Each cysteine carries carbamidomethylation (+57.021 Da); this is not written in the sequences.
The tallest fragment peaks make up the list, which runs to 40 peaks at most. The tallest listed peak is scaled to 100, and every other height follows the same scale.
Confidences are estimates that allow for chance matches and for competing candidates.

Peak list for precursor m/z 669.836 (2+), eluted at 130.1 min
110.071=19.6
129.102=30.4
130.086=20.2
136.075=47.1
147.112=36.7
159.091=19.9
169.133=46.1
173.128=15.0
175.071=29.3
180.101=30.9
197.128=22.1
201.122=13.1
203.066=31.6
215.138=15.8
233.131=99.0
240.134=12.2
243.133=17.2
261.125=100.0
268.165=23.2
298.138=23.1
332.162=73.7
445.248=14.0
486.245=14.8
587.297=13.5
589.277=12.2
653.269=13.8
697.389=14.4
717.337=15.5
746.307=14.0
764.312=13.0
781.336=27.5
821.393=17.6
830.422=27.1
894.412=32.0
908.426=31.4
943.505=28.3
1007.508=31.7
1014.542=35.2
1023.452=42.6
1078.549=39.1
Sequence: M[Oxidation]LALIQM[Oxidation]ETEK
Conf.: very high, 99%
Modified residues: oxidation on M1 and oxidation on M7
Formula: C56H99N13O20S2
Monoisotopic mass: 1337.6571 Da
Share of listed intensity explained: 60%
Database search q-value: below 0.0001
Observed mass: 1337.657 Da
Fragment matches:
- 129.10: y1-H2O
- 130.09: y1-NH3
- 147.11: y1
- 197.13: b2-CH4SO
- 233.13: a2
- 261.13: b2
- 268.17: b3-CH4SO
- 332.16: b3
- 445.25: b4
- 589.28: y5-CH4SO
- 653.27: y5
- 717.34: y6-CH4SO
- 764.31: y6-NH3
- 781.34: y6
- 830.42: y7-CH4SO
- 894.41: y7
- 943.51: y8-CH4SO
- 1007.51: y8
- 1014.54: y9-CH4SO
- 1078.55: y9
Likely also present: DSLDSSFTHAMK, charge 2, m/z 669.80; its peaks: b2 203.07, y4 486.25, y5 587.30, y7 821.39, y8 908.43, y9 1023.45

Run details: Sampled organism(s): Danio rerio. Proteolysis was carried out with trypsin. The measurements were made on Q Exactive.